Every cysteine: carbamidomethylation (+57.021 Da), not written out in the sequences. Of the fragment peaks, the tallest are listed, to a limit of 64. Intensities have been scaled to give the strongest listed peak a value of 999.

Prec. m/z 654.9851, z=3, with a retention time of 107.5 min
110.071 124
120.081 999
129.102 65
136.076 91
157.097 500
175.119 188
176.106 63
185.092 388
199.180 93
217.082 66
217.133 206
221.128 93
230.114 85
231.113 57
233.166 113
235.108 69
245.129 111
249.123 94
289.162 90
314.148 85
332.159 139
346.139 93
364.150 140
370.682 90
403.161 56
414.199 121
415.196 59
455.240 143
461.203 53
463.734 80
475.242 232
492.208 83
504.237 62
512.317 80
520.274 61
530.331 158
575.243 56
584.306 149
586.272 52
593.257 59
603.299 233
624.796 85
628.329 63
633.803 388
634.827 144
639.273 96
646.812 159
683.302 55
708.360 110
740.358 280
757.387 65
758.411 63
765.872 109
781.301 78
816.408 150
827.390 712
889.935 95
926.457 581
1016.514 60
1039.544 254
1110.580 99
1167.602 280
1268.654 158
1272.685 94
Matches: {"SPFTDFTGAIVSHQWGGR": 0.99}
Mods: none | Chemical formula: C89H127N25O26 | Calculated monoisotopic mass: 1961.9384 Da | Mass error: -2.5 ppm | Bond coverage: 15 of 17 | Taxon: Tenebrio molitor | Neutral mass: 1961.933 Da | Order not fixed by the main ion series: S1-P2
Fragment matches: 110.071 Imm-H, 120.081 Imm-F, 157.097 a2, 175.119 y1, 185.092 b2, 217.082 TD internal, 217.133 PF-CO internal, 221.128 FT-CO internal, 230.114 TGA internal, 231.113 FT-H2O internal, 245.129 PF internal, 249.123 FT internal, 289.162 y3, 314.148 b3-H2O, 332.159 b3, 346.139 FTD-H2O internal, 364.150 FTD internal, 370.682 y6²⁺, 414.199 y7²⁺, 415.196 b4-H2O, 461.203 PFTD internal, 463.734 y8²⁺, 475.242 y4, 520.274 y9²⁺, 584.306 y11²⁺, 586.272 y5-NH3, 603.299 y5, 634.827 y12²⁺, 708.360 y13²⁺, 740.358 y6, 765.872 y14²⁺, 816.408 y15²⁺, 827.390 y7, 889.935 y16²⁺, 926.457 y8, 1039.544 y9, 1110.580 y10, 1167.602 y11, 1268.654 y12

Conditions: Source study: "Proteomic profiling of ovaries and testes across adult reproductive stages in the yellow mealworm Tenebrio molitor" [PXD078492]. The sample was taken from Tenebrio molitor. Enzyme used for proteolysis: trypsin. Note that the data were acquired on Q Exactive HF with HCD fragmentation.